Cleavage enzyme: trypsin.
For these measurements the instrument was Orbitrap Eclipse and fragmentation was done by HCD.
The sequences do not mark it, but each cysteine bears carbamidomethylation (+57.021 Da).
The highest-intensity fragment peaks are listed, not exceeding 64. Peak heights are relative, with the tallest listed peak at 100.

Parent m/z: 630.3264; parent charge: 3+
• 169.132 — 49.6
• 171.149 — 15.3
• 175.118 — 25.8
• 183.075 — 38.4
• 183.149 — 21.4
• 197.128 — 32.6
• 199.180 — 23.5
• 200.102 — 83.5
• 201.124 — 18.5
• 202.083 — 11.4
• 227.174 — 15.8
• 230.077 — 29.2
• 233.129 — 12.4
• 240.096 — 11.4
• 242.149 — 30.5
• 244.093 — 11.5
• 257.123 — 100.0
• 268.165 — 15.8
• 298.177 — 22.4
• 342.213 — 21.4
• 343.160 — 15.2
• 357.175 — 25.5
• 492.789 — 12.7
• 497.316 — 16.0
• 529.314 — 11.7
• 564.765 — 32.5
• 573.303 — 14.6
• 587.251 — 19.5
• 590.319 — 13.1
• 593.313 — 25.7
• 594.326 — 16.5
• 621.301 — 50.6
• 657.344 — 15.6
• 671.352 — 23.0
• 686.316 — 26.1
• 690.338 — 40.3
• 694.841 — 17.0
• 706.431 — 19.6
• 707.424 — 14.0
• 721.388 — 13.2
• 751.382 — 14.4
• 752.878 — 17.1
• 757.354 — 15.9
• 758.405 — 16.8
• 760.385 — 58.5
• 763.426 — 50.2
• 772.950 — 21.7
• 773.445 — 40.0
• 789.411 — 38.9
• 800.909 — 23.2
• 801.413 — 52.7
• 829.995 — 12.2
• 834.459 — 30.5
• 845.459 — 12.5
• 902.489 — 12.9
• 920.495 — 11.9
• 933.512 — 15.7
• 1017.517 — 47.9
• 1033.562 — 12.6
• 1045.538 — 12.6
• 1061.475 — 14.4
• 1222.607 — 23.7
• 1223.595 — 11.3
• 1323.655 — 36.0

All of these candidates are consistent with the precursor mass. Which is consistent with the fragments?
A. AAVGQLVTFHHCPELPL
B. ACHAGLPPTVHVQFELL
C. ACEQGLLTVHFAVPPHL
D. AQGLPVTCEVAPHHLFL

Answer: D
For the b and y ions, the match counts are 1 for A, 1 for B, 0 for C and 10 for D.

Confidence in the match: 99%
Peaks accounted for:
183.075,b2-NH3
200.102,b2
240.096,b3-NH3
257.123,b3
268.165,internal GLP
298.177,internal PVT
529.314,y4
587.251,internal PVTCE
686.316,internal PVTCEV
751.382,y13-H2O^2+
760.385,y13^2+
763.426,y6
834.459,y7
845.459,y15^2+
1222.607,y10
1223.595,b12
1323.655,y11